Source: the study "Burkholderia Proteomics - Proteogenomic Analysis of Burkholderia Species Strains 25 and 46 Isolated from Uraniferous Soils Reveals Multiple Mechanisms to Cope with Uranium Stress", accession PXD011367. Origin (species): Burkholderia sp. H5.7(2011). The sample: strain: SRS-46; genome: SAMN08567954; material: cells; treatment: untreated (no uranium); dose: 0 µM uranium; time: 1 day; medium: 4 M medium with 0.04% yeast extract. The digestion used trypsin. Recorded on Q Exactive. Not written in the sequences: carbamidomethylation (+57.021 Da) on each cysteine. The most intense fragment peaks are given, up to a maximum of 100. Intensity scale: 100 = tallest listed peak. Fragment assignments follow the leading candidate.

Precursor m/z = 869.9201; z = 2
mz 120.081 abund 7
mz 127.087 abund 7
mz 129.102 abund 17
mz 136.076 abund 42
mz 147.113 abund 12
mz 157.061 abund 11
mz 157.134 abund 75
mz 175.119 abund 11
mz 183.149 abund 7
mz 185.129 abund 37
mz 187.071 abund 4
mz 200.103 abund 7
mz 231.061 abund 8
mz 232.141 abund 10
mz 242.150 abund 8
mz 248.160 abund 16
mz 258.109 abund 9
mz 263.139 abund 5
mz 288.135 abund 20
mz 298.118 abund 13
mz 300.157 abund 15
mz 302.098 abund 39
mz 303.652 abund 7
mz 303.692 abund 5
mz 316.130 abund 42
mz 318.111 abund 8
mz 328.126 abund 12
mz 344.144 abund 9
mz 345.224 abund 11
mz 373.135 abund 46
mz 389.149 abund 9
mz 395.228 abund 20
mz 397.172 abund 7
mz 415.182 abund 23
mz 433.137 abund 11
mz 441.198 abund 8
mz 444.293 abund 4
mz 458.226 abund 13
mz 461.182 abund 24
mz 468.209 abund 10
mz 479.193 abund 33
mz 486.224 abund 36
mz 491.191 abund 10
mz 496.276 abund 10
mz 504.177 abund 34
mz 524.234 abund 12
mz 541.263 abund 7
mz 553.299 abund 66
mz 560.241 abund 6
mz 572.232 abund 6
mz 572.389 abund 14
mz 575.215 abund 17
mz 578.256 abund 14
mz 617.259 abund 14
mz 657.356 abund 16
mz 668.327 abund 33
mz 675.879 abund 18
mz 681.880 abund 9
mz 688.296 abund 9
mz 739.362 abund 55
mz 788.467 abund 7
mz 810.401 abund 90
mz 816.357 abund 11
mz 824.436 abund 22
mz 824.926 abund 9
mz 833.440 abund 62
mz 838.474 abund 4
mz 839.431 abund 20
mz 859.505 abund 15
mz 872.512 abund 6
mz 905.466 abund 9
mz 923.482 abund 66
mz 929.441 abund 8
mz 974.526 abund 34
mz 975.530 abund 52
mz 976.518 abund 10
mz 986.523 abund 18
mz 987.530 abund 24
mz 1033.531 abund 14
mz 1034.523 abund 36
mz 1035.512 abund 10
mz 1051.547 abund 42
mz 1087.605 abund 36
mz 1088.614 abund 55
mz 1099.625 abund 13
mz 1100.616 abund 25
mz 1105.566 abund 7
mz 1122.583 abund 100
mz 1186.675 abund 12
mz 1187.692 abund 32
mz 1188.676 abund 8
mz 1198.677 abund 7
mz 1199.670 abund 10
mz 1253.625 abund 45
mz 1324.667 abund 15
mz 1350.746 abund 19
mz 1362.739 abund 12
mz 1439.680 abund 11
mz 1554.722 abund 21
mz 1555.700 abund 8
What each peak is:
m/z 120.081: immonium F
m/z 129.102: y1-H2O
m/z 147.113: y1
m/z 157.134: a2
m/z 185.129: b2
m/z 187.071: internal DA
m/z 200.103: internal AQ
m/z 231.061: internal DD
m/z 242.150: internal QL
m/z 248.160: y2
m/z 258.109: internal AAD
m/z 300.157: b3
m/z 302.098: internal DDA
m/z 318.111: internal DAM
m/z 344.144: internal IDD
m/z 389.149: internal DAMA
m/z 395.228: y3
m/z 397.172: b4-H2O
m/z 415.182: b4
m/z 433.137: internal DDAM
m/z 458.226: a5
m/z 468.209: b5-H2O
m/z 486.224: b5
m/z 496.276: y4
m/z 553.299: y5
m/z 617.259: b6
m/z 668.327: y6
m/z 688.296: b7
m/z 739.362: y7
m/z 810.401: y8
m/z 816.357: b8
m/z 905.466: y9-H2O
m/z 923.482: y9
m/z 929.441: b9
m/z 1033.531: y10-H2O
m/z 1034.523: y10-NH3
m/z 1051.547: y10
m/z 1105.566: y11-NH3
m/z 1122.583: y11
m/z 1253.625: y12
m/z 1324.667: y13
m/z 1439.680: y14
m/z 1554.722: y15
Best match: AIDDAMAQLAADGTFTK
Certainty: confident, 99%
Runners-up: none
Precursor mass error: +0.7 ppm | Intensity explained: 51% | Cleavages seen: 15 of 16 | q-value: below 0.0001 | Observed mass: 1737.826 Da | Stretches of unproven order: A1-I2